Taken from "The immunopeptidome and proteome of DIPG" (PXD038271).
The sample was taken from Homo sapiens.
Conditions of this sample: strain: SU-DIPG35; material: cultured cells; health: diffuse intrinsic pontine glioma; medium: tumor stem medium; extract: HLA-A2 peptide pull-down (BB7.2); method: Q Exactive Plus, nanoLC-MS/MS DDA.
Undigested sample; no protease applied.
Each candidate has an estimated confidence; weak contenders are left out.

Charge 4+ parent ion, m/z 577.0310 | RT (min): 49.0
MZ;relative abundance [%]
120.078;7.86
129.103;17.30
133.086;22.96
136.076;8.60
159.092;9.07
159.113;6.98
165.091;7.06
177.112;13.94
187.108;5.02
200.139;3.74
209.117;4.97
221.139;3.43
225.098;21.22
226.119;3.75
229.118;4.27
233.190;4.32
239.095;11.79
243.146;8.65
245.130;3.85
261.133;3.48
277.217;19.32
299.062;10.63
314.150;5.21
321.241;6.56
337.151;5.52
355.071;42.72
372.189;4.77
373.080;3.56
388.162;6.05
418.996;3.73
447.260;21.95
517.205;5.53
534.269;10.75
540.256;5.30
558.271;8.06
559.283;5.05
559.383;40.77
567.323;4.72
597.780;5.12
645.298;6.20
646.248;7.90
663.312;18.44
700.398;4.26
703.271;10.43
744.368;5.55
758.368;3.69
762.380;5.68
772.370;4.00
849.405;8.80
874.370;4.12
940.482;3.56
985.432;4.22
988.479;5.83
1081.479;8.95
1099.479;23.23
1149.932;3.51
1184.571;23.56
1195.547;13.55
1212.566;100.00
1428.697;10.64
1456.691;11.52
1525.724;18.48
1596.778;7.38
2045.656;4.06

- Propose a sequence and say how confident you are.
  SHYEEGPGKNLPFSVENKWS
Conf.: 99%

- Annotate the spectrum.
  1212.566 [b11]; 1184.571 [a11]; 1099.479 [b10]; 225.098 [b2]; 1525.724 [b14-H2O]; 663.312 [y5]; 1195.547 [b11-NH3]; 1456.691 [b13]; 534.269 [y4]; 1428.697 [a13]; 703.271 [b6]; 159.092 [imm(W)]; 1081.479 [b10-H2O]; 849.405 [y7]; 243.146 [internal KN]; 136.076 [imm(Y)]; 558.271 [internal ENKW]; 646.248 [b5]; 159.113 [internal SV-CO]; 645.298 [y5-H2O]; 388.162 [b3]; 762.380 [y6]; 744.368 [y6-H2O]; 517.205 [b4]; 597.780 [b11-H2O^2+]; 187.108 [internal SV]; 372.189 [internal ENK]; 229.118 [internal VE]; 985.432 [b9]; 772.370 [b14^2+]; 245.130 [internal PF]

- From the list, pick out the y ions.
  y4, y5, y6 and y7.